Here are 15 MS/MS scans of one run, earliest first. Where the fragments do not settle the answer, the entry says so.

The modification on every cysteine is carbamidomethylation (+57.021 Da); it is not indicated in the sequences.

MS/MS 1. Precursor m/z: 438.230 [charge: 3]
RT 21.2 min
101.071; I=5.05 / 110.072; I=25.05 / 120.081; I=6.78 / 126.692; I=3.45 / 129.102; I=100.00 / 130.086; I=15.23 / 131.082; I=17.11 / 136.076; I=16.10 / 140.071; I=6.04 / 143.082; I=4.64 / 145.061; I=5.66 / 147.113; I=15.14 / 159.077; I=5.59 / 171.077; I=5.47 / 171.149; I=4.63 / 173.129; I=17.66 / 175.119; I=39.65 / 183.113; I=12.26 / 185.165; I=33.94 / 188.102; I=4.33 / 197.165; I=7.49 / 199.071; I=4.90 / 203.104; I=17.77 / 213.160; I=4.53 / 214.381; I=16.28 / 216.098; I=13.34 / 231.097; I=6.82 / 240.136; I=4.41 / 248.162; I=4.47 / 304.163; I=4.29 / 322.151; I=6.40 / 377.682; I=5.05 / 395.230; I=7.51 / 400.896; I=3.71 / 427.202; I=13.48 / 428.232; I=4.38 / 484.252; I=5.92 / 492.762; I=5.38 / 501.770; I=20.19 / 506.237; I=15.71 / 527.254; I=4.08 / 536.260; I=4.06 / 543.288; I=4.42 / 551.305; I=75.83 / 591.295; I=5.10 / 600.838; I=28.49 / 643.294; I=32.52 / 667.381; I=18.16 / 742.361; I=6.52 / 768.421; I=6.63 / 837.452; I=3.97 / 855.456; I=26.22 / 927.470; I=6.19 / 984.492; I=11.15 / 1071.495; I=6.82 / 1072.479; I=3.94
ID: KIGSGQVHW[Oxidation]ER (75%); something else (25%)
Fragment matches:
* 101.071 = immonium Q
* 110.072 = immonium H
* 175.119 = y1
* 304.163 = y2
* 322.151 = y4²⁺
* 427.202 = y6-NH3²⁺
* 506.237 = y3
* 527.254 = y9-H2O²⁺
* 536.260 = y9²⁺
* 643.294 = y4
* 742.361 = y5
* 1071.495 = y9

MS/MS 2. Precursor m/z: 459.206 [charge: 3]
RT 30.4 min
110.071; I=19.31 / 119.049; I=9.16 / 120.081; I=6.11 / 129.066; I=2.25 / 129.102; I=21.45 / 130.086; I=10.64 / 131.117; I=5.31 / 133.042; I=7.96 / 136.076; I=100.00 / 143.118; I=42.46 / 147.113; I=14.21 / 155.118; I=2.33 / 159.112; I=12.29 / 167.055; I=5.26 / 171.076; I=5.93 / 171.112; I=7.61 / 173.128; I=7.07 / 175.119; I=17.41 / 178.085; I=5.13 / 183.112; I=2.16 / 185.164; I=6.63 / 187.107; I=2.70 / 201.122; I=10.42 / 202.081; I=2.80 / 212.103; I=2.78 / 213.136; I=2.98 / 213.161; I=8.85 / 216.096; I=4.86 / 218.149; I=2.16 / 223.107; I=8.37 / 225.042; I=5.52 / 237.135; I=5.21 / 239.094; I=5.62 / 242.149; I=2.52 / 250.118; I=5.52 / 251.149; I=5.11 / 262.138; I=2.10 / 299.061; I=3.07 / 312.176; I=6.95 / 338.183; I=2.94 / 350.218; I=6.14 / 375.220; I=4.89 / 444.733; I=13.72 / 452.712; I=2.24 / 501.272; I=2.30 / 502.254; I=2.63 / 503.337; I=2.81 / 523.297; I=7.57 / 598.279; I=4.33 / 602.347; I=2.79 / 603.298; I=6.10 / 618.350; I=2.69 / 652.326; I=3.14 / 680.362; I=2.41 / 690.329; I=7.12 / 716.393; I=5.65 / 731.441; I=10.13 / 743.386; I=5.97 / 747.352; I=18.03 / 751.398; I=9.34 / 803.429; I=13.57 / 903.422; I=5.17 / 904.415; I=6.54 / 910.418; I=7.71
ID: YSTNYGSTW[Trp->Kynurenin]HR (75%); something else (25%)
Fragment matches:
* 110.071 = immonium H
* 136.076 = immonium Y
* 175.119 = y1
* 223.107 = a2
* 312.176 = y2
* 502.254 = y3
* 603.298 = y4
* 690.329 = y5
* 747.352 = y6
* 910.418 = y7

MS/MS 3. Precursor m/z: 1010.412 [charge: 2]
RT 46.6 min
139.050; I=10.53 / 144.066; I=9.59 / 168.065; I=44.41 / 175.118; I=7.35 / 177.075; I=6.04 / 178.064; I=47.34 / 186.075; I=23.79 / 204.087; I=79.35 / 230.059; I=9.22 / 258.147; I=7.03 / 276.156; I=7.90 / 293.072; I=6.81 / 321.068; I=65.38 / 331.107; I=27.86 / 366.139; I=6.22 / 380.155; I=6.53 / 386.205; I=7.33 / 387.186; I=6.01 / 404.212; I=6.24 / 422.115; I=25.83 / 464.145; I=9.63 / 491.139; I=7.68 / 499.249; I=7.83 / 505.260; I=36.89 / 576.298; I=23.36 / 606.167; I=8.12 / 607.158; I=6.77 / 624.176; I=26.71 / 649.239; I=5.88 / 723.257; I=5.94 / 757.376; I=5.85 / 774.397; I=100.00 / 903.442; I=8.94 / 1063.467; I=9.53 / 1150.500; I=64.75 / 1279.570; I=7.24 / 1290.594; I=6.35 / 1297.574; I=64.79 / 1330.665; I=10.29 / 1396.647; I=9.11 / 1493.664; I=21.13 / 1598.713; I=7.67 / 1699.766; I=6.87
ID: CCTSDVFSCEPTATQEK (99%)
Fragment matches:
* 258.147 = y2-H2O
* 276.156 = y2
* 293.072 = a2
* 321.068 = b2
* 386.205 = y3-H2O
* 387.186 = y3-NH3
* 404.212 = y3
* 422.115 = b3
* 464.145 = internal CTSD
* 491.139 = b4-H2O
* 499.249 = internal PTATQ
* 505.260 = y4
* 576.298 = y5
* 606.167 = b5-H2O
* 624.176 = b5
* 757.376 = y7-NH3
* 774.397 = y7
* 903.442 = y8
* 1063.467 = y9
* 1150.500 = y10
* 1279.570 = y11-H2O
* 1297.574 = y11
* 1396.647 = y12
* 1493.664 = y13-H2O
* 1598.713 = y14
* 1699.766 = y15

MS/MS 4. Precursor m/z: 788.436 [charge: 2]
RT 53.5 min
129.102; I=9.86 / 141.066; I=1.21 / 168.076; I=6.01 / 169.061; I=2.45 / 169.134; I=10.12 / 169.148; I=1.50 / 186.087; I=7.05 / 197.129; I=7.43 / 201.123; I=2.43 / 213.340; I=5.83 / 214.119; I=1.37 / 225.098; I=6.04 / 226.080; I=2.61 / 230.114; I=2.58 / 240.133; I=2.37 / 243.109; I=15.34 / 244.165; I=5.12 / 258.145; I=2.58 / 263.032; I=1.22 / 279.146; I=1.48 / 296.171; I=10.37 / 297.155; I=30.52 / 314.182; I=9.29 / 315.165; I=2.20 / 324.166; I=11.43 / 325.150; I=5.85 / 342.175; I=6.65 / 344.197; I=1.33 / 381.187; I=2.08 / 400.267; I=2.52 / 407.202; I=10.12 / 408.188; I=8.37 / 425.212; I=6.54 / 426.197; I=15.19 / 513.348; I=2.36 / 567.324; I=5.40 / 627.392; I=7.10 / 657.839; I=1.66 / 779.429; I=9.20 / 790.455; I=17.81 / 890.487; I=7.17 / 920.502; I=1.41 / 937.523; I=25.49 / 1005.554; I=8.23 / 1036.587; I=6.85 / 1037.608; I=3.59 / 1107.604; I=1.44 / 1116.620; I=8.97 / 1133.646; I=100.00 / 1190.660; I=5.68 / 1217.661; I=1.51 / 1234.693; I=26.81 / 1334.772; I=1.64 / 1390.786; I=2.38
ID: no peptide assigned

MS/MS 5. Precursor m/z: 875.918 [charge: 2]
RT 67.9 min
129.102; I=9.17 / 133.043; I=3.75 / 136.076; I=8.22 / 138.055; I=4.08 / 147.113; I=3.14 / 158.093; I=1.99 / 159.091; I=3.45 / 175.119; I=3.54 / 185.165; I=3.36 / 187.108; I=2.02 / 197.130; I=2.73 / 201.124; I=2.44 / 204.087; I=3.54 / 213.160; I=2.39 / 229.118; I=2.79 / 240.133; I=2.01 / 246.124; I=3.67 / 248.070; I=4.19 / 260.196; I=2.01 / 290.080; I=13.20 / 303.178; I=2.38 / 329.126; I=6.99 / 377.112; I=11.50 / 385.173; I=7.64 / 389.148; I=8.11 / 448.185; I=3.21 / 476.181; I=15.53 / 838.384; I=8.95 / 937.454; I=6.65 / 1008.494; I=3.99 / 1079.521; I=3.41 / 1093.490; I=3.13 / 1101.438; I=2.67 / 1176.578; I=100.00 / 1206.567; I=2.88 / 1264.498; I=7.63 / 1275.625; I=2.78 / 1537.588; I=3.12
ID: VSCEVPAAVAN[Ammonia-loss]GFYAGR (70%); something else (30%)
Fragment matches:
* 133.043 = immonium C(cam)
* 136.076 = immonium Y
* 158.093 = y1-NH3
* 175.119 = y1
* 187.108 = b2
* 197.130 = internal VP
* 201.124 = internal EV-CO
* 229.118 = internal EV
* 240.133 = internal PAA
* 248.070 = internal SC
* 290.080 = internal CE
* 303.178 = y3
* 329.126 = b3-H2O
* 377.112 = internal SCE
* 389.148 = internal CEV
* 448.185 = a4
* 476.181 = b4
* 838.384 = y8
* 937.454 = y9
* 1008.494 = y10
* 1079.521 = y11
* 1176.578 = y12

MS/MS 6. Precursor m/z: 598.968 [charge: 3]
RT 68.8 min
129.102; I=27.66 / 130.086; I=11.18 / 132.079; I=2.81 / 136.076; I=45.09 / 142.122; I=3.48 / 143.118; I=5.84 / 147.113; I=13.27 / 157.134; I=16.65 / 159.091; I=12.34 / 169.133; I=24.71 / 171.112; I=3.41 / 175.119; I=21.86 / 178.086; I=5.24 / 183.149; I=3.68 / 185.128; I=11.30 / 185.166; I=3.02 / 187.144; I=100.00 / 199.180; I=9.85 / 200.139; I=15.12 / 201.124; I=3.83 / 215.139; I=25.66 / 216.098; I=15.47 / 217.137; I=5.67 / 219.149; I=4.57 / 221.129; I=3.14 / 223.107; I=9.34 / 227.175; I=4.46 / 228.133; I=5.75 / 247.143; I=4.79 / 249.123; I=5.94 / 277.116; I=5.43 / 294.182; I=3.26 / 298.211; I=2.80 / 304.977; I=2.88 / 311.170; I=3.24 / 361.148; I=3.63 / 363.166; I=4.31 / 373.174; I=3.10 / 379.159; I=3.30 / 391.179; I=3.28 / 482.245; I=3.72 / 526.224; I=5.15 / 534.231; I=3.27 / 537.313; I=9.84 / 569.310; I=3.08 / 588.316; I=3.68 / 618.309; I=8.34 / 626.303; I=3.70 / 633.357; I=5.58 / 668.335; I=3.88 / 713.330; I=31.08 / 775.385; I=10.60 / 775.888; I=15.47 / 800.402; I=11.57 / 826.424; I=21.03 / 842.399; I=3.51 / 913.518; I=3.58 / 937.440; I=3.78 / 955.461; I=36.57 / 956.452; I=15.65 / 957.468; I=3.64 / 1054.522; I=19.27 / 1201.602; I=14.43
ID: TLYSQFVEISNEAHR picked at isotope +1 (99%)
Fragment matches:
* 136.076 = immonium Y
* 175.119 = y1
* 187.144 = a2
* 201.124 = internal IS
* 215.139 = b2
* 216.098 = internal SQ
* 219.149 = internal FV-CO
* 247.143 = internal FV
* 361.148 = internal YSQ-H2O
* 363.166 = internal SQF
* 379.159 = internal YSQ
* 626.303 = y5
* 713.330 = y6
* 826.424 = y7
* 937.440 = y8-H2O
* 955.461 = y8
* 1054.522 = y9
* 1201.602 = y10

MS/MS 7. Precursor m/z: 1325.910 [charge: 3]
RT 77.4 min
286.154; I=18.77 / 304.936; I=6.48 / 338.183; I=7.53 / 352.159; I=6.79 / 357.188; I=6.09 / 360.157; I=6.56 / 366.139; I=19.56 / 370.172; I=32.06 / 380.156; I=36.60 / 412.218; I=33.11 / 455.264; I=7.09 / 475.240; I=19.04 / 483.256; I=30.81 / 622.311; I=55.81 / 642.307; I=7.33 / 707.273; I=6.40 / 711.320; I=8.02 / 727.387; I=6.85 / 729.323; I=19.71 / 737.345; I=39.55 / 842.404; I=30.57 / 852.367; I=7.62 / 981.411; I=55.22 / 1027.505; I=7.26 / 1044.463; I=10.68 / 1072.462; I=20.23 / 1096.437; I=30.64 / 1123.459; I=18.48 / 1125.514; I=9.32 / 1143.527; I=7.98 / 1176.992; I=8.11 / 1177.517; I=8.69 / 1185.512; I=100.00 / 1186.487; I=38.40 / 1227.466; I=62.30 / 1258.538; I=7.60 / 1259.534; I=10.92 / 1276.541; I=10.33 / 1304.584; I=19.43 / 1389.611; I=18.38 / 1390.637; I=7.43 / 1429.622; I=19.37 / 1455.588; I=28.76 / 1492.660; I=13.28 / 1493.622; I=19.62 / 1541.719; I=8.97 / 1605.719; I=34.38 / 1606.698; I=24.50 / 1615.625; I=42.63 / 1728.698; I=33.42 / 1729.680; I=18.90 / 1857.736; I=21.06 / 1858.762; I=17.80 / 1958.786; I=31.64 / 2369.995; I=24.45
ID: IPGTNPFDM[Oxidation]EASITDPEGKTELCEVMDEDDFHYR picked at isotope +1 (99%)
Fragment matches:
* 338.183 = y2
* 360.157 = internal PFD
* 370.172 = internal PGTN
* 412.218 = internal PEGK
* 455.264 = a5
* 475.240 = y3
* 483.256 = b5
* 622.311 = y4
* 642.307 = internal PEGKTE
* 707.273 = internal PFDM[Oxidation]EA
* 727.387 = b7
* 737.345 = y5
* 842.404 = b8
* 852.367 = y6
* 981.411 = y7
* 1072.462 = y17²⁺
* 1096.437 = y8
* 1176.992 = y19-NH3²⁺
* 1185.512 = y19²⁺
* 1227.466 = y9
* 1258.538 = b12-H2O
* 1259.534 = b12-NH3
* 1276.541 = b12
* 1389.611 = b13
* 1455.588 = y11
* 1493.622 = y25²⁺
* 1541.719 = b15-CH4SO
* 1605.719 = b15
* 1615.625 = y12
* 1728.698 = y13
* 1857.736 = y14
* 1958.786 = y15
* 2369.995 = y19

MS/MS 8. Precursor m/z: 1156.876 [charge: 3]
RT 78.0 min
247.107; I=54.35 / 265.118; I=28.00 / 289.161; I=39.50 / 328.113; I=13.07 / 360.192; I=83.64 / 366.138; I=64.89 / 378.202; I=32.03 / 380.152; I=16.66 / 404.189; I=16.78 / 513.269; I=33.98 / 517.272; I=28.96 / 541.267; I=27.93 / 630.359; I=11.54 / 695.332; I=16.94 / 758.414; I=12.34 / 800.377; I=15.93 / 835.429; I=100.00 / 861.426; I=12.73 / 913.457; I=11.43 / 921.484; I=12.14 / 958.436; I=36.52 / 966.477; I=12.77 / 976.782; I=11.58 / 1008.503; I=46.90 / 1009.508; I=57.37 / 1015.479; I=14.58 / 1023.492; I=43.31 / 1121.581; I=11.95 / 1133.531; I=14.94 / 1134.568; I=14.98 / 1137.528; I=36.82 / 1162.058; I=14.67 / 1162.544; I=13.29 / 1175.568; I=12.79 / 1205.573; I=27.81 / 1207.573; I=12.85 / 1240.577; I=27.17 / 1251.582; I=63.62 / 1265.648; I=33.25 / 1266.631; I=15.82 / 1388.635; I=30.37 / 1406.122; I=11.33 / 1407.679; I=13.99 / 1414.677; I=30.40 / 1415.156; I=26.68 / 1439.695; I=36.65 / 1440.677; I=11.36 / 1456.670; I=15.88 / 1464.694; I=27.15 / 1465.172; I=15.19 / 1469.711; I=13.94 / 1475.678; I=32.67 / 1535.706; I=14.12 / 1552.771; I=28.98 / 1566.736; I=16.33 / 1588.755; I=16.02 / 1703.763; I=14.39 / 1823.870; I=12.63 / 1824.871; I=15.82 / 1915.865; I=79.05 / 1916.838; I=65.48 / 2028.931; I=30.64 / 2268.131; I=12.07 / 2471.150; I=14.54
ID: YTLYVN[Deamidated]SFASGHVLPDDLSHNNGMPFSTIDR (35%); something else (65%)
Fragment matches:
* 247.107 = b2-H2O
* 265.118 = b2
* 328.113 = internal PDD
* 360.192 = b3-H2O
* 378.202 = b3
* 513.269 = a4
* 541.267 = b4
* 835.429 = y7
* 958.436 = y17²⁺
* 966.477 = y8
* 1023.492 = y9
* 1137.528 = y10
* 1240.577 = y23²⁺
* 1251.582 = y11
* 1388.635 = y12
* 1406.122 = y26-H2O²⁺
* 1415.156 = y26²⁺
* 1440.677 = b13
* 1464.694 = y27²⁺
* 1475.678 = y13
* 1588.755 = y14
* 1703.763 = y15
* 1915.865 = y17
* 2028.931 = y18

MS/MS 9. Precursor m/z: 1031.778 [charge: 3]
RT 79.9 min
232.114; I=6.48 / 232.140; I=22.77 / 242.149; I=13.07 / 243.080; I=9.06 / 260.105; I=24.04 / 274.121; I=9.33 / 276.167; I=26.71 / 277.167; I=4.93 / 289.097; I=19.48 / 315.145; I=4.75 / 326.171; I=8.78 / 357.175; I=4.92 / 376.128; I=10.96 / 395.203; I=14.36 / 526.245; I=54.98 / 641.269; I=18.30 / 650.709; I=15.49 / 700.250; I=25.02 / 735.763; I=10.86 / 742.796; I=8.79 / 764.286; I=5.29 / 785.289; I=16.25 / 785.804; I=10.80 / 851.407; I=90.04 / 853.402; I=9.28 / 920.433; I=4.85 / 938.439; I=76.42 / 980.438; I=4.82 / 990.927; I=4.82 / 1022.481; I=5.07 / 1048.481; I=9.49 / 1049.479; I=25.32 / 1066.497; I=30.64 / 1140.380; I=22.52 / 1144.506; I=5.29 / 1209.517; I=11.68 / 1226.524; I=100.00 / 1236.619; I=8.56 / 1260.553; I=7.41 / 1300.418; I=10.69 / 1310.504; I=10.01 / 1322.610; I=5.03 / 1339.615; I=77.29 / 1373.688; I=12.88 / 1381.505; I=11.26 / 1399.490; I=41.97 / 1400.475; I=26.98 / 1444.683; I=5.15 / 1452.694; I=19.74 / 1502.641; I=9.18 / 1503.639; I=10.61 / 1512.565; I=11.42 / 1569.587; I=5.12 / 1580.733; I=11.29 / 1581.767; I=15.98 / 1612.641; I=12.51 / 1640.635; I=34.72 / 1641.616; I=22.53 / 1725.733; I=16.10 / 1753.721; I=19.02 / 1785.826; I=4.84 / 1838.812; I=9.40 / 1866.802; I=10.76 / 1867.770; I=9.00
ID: VCYDDDRECADIGAIICQSPLDMYGR picked at isotope +1 (99%)
Fragment matches:
* 232.114 = a2
* 232.140 = y2
* 242.149 = internal IGA
* 260.105 = b2
* 274.121 = internal IC
* 289.097 = internal CQ
* 326.171 = internal PLD
* 357.175 = internal ADIG
* 376.128 = internal CQS
* 395.203 = y3
* 526.245 = y4
* 641.269 = y5
* 700.250 = b11²⁺
* 785.289 = b13²⁺
* 851.407 = y7
* 920.433 = y8-H2O
* 938.439 = y8
* 1048.481 = y9-H2O
* 1049.479 = y9-NH3
* 1066.497 = y9
* 1209.517 = y10-NH3
* 1226.524 = y10
* 1339.615 = y11
* 1399.490 = b11
* 1452.694 = y12
* 1512.565 = b12
* 1569.587 = b13
* 1580.733 = y14
* 1612.641 = a14
* 1640.635 = b14
* 1753.721 = b15
* 1838.812 = a16
* 1866.802 = b16

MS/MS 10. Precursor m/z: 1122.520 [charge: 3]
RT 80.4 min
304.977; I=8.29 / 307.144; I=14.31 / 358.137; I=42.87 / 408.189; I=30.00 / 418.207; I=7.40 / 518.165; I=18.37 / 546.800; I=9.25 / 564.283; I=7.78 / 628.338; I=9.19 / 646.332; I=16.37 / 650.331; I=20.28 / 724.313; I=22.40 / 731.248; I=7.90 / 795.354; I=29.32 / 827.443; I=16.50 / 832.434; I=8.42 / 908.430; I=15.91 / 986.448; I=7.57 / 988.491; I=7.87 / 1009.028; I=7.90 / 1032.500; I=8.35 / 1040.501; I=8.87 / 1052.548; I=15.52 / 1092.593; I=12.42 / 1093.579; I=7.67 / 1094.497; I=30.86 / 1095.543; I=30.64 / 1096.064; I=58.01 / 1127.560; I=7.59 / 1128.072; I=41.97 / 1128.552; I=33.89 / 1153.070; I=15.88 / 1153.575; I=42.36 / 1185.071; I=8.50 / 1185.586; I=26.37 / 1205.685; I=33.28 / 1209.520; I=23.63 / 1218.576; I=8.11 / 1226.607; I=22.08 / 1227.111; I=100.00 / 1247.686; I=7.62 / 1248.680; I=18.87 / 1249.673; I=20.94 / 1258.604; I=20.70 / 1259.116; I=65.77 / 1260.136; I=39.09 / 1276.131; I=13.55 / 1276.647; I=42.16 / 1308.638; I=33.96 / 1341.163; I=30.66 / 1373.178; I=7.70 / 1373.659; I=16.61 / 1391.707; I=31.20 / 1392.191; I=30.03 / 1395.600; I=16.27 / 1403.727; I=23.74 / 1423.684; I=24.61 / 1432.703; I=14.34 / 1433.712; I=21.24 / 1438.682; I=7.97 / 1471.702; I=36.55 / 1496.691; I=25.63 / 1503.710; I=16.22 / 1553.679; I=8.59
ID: AGVQPARFPPAIMCLSDGTWDGEIACGVTCK picked at isotope +1 (80%); something else (20%)
Fragment matches:
* 307.144 = y2
* 408.189 = y3
* 546.800 = b11²⁺
* 564.283 = y5
* 724.313 = y6
* 795.354 = y7
* 827.443 = b8
* 908.430 = y8
* 1092.593 = b11
* 1094.497 = y10
* 1205.685 = b12
* 1209.520 = y11
* 1395.600 = y12
* 1496.691 = y27-NH3²⁺
* 1553.679 = y14

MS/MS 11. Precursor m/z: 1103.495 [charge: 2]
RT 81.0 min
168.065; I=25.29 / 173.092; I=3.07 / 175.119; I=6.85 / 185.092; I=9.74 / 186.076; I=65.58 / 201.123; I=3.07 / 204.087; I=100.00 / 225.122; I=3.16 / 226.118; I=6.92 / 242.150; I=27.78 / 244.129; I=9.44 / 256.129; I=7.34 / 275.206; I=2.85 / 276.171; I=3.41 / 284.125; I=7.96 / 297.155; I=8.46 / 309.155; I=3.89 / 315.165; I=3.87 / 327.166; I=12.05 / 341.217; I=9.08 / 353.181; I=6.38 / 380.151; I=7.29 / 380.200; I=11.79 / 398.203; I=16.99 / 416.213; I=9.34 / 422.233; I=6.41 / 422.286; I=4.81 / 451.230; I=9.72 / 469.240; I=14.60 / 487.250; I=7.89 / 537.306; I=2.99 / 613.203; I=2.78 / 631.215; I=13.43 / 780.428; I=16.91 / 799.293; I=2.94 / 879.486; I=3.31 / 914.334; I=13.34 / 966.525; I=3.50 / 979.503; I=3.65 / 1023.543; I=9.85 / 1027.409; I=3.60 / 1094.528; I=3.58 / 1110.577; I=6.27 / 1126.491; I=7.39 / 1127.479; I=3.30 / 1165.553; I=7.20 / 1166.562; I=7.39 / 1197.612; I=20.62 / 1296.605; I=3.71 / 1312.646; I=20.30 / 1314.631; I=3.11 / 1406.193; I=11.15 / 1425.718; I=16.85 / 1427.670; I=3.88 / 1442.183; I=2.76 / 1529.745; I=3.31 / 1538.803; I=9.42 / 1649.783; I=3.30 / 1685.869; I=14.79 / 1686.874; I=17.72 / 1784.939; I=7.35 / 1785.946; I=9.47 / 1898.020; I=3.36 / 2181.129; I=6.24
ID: VQ[Deamidated]VFCDMQTDGGGWTVFQK picked at isotope +2 (35%); VQVFCDMQ[Deamidated]TDGGGWTVFQK picked at isotope +2 (15%); something else (50%)
Fragment matches (top candidate):
* 201.123 = a2
* 422.233 = y3
* 979.503 = y9
* 1094.528 = y10

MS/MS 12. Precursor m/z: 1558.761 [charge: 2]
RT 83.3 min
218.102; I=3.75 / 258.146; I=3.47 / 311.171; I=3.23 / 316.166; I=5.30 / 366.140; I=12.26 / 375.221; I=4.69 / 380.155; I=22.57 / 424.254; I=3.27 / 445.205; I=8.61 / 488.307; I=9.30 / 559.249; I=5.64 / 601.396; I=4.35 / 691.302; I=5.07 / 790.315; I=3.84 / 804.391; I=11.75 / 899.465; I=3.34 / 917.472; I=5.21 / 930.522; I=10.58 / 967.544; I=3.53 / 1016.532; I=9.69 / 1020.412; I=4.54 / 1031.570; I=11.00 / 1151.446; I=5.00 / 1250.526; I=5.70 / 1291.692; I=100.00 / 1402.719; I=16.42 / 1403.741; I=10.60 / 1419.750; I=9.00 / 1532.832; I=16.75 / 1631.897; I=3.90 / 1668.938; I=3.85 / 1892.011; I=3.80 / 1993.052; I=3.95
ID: VYAPAFENCATEMVLQPYTGGSQILVEK picked at isotope +1 (85%); something else (15%)
Fragment matches:
* 258.146 = y2-H2O
* 316.166 = b3-H2O
* 375.221 = y3
* 445.205 = internal PAFE
* 488.307 = y4
* 559.249 = internal PAFEN
* 601.396 = y5
* 930.522 = y9
* 1031.570 = y10
* 1291.692 = y12
* 1402.719 = y13-NH3
* 1419.750 = y13
* 1532.832 = y14
* 1631.897 = y15
* 1892.011 = y17
* 1993.052 = y18

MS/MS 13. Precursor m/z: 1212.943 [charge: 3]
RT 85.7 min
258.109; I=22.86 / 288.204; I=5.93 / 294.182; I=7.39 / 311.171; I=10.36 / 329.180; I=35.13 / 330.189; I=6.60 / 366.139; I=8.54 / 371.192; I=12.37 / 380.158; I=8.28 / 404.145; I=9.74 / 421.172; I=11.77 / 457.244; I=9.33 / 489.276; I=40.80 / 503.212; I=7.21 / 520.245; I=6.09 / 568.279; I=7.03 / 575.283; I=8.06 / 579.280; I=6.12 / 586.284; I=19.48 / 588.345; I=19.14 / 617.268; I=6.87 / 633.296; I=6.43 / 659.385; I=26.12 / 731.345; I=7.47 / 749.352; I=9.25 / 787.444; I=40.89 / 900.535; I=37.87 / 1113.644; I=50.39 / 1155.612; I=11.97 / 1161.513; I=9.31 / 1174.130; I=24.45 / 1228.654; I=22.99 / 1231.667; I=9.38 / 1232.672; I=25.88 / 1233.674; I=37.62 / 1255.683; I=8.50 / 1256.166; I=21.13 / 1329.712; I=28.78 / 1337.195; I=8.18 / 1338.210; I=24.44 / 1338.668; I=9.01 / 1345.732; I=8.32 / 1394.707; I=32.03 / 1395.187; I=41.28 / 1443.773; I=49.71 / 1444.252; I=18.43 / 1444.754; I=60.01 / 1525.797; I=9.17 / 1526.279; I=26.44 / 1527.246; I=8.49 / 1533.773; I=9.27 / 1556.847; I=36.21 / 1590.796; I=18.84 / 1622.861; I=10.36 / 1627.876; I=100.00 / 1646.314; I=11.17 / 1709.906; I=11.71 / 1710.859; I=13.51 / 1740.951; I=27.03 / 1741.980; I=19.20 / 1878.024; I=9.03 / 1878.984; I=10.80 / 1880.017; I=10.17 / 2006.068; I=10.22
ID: SQIQEYVDYYGGAGVQHIALNTDNVIQAVSNLR picked at isotope +1 (99%)
Fragment matches:
* 258.109 = internal QE
* 288.204 = y2
* 311.171 = b3-H2O
* 329.180 = b3
* 371.192 = internal IQE
* 421.172 = internal QEY
* 457.244 = b4
* 489.276 = y4
* 520.245 = internal QEYV
* 568.279 = b5-H2O
* 586.284 = b5
* 588.345 = y5
* 659.385 = y6
* 731.345 = b6-H2O
* 749.352 = b6
* 787.444 = y7
* 900.535 = y8
* 1113.644 = y10
* 1174.130 = y23²⁺
* 1228.654 = y11
* 1255.683 = y24²⁺
* 1329.712 = y12
* 1337.195 = y25²⁺
* 1394.707 = y26²⁺
* 1443.773 = y13
* 1444.252 = y27²⁺
* 1444.754 = y27²⁺ isotope
* 1525.797 = y28²⁺
* 1556.847 = y14
* 1627.876 = y15
* 1710.859 = y31²⁺
* 1740.951 = y16
* 1878.024 = y17
* 2006.068 = y18

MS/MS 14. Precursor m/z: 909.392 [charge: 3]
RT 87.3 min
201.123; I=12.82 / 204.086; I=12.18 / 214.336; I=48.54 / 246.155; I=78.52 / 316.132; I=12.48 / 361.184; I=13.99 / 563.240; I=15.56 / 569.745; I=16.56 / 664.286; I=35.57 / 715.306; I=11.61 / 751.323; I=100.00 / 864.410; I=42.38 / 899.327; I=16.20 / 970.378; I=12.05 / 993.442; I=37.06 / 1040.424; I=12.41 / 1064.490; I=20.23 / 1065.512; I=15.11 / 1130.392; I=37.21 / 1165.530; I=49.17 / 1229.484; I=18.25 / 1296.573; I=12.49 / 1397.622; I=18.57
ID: CPM[Oxidation]AFFEACVVTMTAELSTSDDAR picked at isotope +1 (98%)
Fragment matches:
* 201.123 = internal VT
* 246.155 = y2
* 316.132 = internal PM[Oxidation]A
* 361.184 = y3
* 563.240 = y5
* 664.286 = y6
* 751.323 = y7
* 864.410 = y8
* 899.327 = b7
* 970.378 = b8
* 993.442 = y9
* 1064.490 = y10
* 1130.392 = b9
* 1165.530 = y11
* 1229.484 = b10
* 1296.573 = y12
* 1397.622 = y13

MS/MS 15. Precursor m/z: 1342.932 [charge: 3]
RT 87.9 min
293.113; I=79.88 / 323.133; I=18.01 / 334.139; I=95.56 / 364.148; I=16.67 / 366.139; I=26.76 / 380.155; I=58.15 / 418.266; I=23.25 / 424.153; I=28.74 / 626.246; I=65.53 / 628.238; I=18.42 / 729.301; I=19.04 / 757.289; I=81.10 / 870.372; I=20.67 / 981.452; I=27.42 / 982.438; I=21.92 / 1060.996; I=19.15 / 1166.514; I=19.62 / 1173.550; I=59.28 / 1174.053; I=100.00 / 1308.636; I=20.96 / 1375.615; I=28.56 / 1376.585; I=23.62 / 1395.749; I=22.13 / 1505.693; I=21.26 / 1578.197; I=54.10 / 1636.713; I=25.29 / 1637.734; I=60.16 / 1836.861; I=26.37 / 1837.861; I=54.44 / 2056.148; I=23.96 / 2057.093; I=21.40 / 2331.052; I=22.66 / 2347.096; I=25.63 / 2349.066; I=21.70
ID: unassigned

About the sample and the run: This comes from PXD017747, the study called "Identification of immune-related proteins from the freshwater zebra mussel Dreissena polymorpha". The sample was prepared from Dreissena polymorpha. The digestion used trypsin. The mass spectrometer was Q Exactive HF.